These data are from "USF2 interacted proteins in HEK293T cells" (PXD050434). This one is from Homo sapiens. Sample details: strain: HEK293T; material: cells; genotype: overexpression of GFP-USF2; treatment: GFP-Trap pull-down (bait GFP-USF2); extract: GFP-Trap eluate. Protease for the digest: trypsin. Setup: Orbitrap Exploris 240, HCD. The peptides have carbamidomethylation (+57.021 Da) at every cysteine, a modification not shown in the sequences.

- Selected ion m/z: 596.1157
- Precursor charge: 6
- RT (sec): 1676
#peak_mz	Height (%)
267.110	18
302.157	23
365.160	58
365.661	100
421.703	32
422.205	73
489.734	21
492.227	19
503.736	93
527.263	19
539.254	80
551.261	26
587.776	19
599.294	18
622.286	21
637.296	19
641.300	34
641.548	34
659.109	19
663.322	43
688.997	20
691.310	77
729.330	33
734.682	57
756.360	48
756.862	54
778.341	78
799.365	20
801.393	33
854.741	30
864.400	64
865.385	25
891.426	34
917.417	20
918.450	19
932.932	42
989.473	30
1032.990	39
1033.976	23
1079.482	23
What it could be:
1. LAPPPMSQSTCSLHSIHSEWQERPLCEHTR | good
Molecular formula: C151H235N47O48S3
Theoretical neutral mass: 3570.6555 Da
Matched intensity: 34%
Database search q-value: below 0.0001
Protein: Protein ITPRID2 (ITPRID2, P28290)
Position in protein: 834-863
Order taken from the database: L1-Q8, S9-T10, S12-L13, S18-E19, E22-R30
Peaks accounted for:
864.400,y13++
734.682,y17+++
756.862,y11++ isotope
756.360,y11++
663.322,y10++
932.932,y14++
1032.990,y16++
801.393,y19+++
854.741,y20+++
989.473,y15++
622.286,y14+++
917.417,y22+++
688.997,y16+++
599.294,y9++